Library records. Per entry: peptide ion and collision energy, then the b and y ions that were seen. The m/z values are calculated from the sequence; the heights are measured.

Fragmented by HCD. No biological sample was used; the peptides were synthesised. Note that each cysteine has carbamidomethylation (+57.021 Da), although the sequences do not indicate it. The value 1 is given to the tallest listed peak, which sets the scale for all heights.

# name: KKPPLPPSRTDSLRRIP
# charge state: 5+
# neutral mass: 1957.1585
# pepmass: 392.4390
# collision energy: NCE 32
mass | intensity | assignment
:-: | :-: | :-:
116.071 | 0.086 | y_1
129.102 | 0.175 | b_2++
226.155 | 0.056 | b_4++
229.155 | 0.009 | y_2
257.197 | 0.013 | b_2
282.697 | 0.014 | b_5++
286.171 | 0.003 | y_7+++
327.724 | 0.017 | y_5++
354.250 | 0.034 | b_3
371.240 | 0.307 | y_6++
371.888 | 0.004 | y_9+++
385.256 | 0.017 | y_3
400.898 | 0.026 | y_10+++
428.754 | 0.009 | y_7++
433.249 | 0.436 | y_11+++
465.600 | 1.000 | y_12+++
479.277 | 0.015 | y_8++
503.295 | 0.034 | y_13+++
525.311 | 0.012 | b_14+++
535.646 | 0.019 | y_14+++
564.387 | 0.010 | b_5
600.844 | 0.015 | y_10++
649.370 | 0.067 | y_11++
654.441 | 0.009 | y_5
697.897 | 0.006 | y_12++

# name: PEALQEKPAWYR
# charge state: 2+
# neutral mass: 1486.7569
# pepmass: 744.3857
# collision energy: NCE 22
mass | intensity | assignment
:-: | :-: | :-:
175.119 | 0.087 | y_1
227.103 | 0.102 | b_2
298.140 | 0.219 | b_3
338.182 | 0.076 | y_2
411.224 | 0.235 | b_4
524.262 | 0.049 | y_3
539.277 | 0.248 | y_8++
539.282 | 0.248 | b_5
595.819 | 0.155 | y_9++
631.338 | 1.000 | y_10++
668.325 | 0.306 | b_6
692.352 | 0.815 | y_5
695.859 | 0.158 | y_11++
796.420 | 0.425 | b_7
820.446 | 0.311 | y_6
949.489 | 0.334 | y_7
1077.548 | 0.333 | y_8
1150.589 | 0.039 | b_10
1190.632 | 0.069 | y_9
1261.669 | 0.042 | y_10
1313.652 | 0.058 | b_11

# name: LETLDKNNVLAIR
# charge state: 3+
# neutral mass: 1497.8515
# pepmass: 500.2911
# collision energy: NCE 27
mass | intensity | assignment
:-: | :-: | :-:
175.119 | 0.048 | y_1
180.124 | 0.001 | y_3++
236.666 | 0.027 | y_4++
243.134 | 0.363 | b_2
286.200 | 0.006 | y_5++
288.203 | 0.038 | y_2
343.221 | 0.002 | y_6++
344.182 | 0.050 | b_3
359.240 | 0.224 | y_3
407.719 | 0.003 | b_7++
457.266 | 0.006 | b_4
464.290 | 0.079 | y_8++
464.740 | 0.066 | b_8++
472.324 | 0.630 | y_4
514.275 | 0.026 | b_9++
521.804 | 0.178 | y_9++
571.393 | 0.053 | y_5
572.293 | 0.021 | b_5
578.346 | 0.133 | y_10++
628.870 | 1.000 | y_11++
693.391 | 0.183 | y_12++
700.388 | 0.006 | b_6
799.478 | 0.057 | y_7
814.430 | 0.011 | b_7
927.573 | 0.011 | y_8
928.473 | 0.063 | b_8
1027.542 | 0.014 | b_9
1042.600 | 0.028 | y_9
1155.684 | 0.001 | y_10
1211.663 | 0.001 | b_11

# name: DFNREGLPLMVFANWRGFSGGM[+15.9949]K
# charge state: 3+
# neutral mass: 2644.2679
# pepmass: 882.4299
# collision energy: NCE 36
mass | intensity | assignment
:-: | :-: | :-:
147.113 | 0.460 | y_1
263.103 | 0.066 | b_2
294.148 | 0.073 | y_2
351.170 | 0.078 | y_3
408.191 | 0.090 | y_4
416.701 | 0.071 | b_7++
465.227 | 0.701 | b_8++
495.223 | 0.092 | y_5
521.769 | 0.358 | b_9++
533.247 | 0.059 | b_4
578.272 | 0.074 | y_10++
587.290 | 0.269 | b_10++
613.790 | 0.063 | y_11++
636.824 | 0.102 | b_11++
662.289 | 0.074 | b_5
687.325 | 0.165 | y_12++
699.313 | 0.088 | y_7
719.311 | 0.140 | b_6
736.859 | 0.078 | y_13++
832.395 | 1.000 | b_7
855.414 | 0.323 | y_8
907.447 | 0.065 | y_16++
973.988 | 0.139 | b_16++
1002.499 | 0.059 | b_17++
1042.532 | 0.637 | b_9
1076.033 | 0.056 | b_18++
1119.549 | 0.076 | b_19++
1148.060 | 0.053 | b_20++
1155.536 | 0.073 | y_10
1173.572 | 0.354 | b_10
1176.571 | 0.150 | b_21++
1226.573 | 0.115 | y_11
1250.089 | 0.058 | b_22++
1272.641 | 0.145 | b_11
1373.642 | 0.066 | y_12

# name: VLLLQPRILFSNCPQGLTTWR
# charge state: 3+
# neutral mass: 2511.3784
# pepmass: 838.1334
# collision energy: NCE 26
mass | intensity | assignment
:-: | :-: | :-:
175.119 | 0.095 | y_1
213.160 | 0.438 | b_2
326.244 | 0.329 | b_3
361.198 | 0.029 | y_2
439.328 | 0.090 | b_4
462.246 | 0.043 | y_3
479.759 | 0.375 | y_8++
559.774 | 0.162 | y_9++
563.294 | 0.131 | y_4
567.386 | 0.115 | b_5
676.378 | 0.025 | y_5
733.399 | 0.238 | y_6
733.846 | 0.038 | y_12++
777.945 | 0.233 | b_13++
861.458 | 0.089 | y_7
933.624 | 0.025 | b_8
958.510 | 0.937 | y_8
973.507 | 1.000 | y_16++
1037.536 | 0.494 | y_17++
1046.708 | 0.081 | b_9
1094.078 | 0.549 | y_18++
1118.541 | 0.084 | y_9
1150.620 | 0.697 | y_19++
1193.777 | 0.098 | b_10
1319.616 | 0.037 | y_11
1394.852 | 0.095 | b_12
1554.882 | 0.137 | b_13

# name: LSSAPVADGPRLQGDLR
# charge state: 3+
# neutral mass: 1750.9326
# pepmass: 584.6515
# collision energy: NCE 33
mass | intensity | assignment
:-: | :-: | :-:
175.119 | 0.391 | y_1
201.123 | 0.527 | b_2
288.203 | 0.858 | y_2
359.193 | 0.060 | b_4
506.288 | 0.660 | y_9++
555.314 | 0.055 | b_6
599.320 | 0.200 | y_11++
648.855 | 0.130 | y_12++
697.381 | 1.000 | y_13++
732.900 | 0.115 | y_14++
776.416 | 0.592 | y_15++
798.399 | 0.083 | b_9
819.932 | 0.290 | y_16++

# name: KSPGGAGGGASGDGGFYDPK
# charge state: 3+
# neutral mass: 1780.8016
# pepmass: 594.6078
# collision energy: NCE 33
mass | intensity | assignment
:-: | :-: | :-:
147.113 | 0.059 | y_1
157.097 | 0.006 | b_3++
216.134 | 0.066 | b_2
244.166 | 1.000 | y_2
278.148 | 0.031 | b_7++
306.659 | 0.046 | b_8++
313.187 | 0.004 | b_3
335.166 | 0.052 | y_5++
335.169 | 0.052 | b_9++
359.193 | 0.076 | y_3
370.688 | 0.028 | b_10++
392.187 | 0.011 | y_7++
414.204 | 0.026 | b_11++
427.230 | 0.006 | b_5
442.715 | 0.004 | b_12++
449.701 | 0.004 | y_8++
478.211 | 0.007 | y_9++
498.267 | 0.032 | b_6
500.228 | 0.005 | b_13++
522.256 | 0.133 | y_4
555.289 | 0.034 | b_7
557.246 | 0.013 | y_11++
557.250 | 0.013 | b_15++
669.324 | 0.360 | y_5
669.331 | 0.360 | b_9
726.346 | 0.117 | y_6
740.369 | 0.252 | b_10
783.367 | 0.252 | y_7
783.845 | 0.006 | y_18++
827.401 | 0.050 | b_11
884.422 | 0.027 | b_12
898.394 | 0.134 | y_8
955.416 | 0.161 | y_9
999.449 | 0.023 | b_13
1042.448 | 0.071 | y_10
1113.485 | 0.040 | y_11
1113.492 | 0.040 | b_15
1260.560 | 0.011 | b_16

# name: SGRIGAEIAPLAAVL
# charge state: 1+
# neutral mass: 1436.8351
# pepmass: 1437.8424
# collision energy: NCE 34
mass | intensity | assignment
:-: | :-: | :-:
301.162 | 0.451 | b_3
414.246 | 0.204 | b_4
583.381 | 0.560 | y_6
654.419 | 0.122 | y_7
671.347 | 1.000 | b_7
784.431 | 0.250 | b_8
855.468 | 0.575 | b_9
1207.679 | 0.182 | b_13
1306.748 | 0.367 | b_14